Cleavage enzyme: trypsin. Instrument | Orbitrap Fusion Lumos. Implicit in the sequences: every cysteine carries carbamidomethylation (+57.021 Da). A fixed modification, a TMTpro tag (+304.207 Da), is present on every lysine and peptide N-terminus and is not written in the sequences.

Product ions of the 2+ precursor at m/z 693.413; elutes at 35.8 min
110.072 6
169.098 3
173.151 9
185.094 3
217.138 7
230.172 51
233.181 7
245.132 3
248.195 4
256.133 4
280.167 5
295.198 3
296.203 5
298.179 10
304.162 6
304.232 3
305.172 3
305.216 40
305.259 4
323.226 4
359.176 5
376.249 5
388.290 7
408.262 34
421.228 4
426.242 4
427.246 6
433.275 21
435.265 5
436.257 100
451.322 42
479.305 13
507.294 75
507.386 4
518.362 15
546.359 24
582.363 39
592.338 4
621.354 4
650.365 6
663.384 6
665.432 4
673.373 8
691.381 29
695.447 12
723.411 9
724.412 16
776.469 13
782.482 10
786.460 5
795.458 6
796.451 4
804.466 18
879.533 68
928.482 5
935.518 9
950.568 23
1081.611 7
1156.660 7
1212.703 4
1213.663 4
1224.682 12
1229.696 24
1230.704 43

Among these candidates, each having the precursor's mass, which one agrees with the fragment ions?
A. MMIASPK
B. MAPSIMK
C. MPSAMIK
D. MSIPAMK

(B)

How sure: 99%
Ion assignments:
internal AP 169.098
internal PS 185.094
internal IM-CO 217.138
internal IM 245.132
internal PSI-H2O 280.167
internal PSI 298.179
whole tag 305.216
a1 408.262
b1 436.257
y1 451.322
b2 507.294
y2 582.363
a4 663.384
b4-H2O 673.373
b4 691.381
y3 695.447
a5 776.469
y4 782.482
b5-H2O 786.460
b5 804.466
y5 879.533
y6 950.568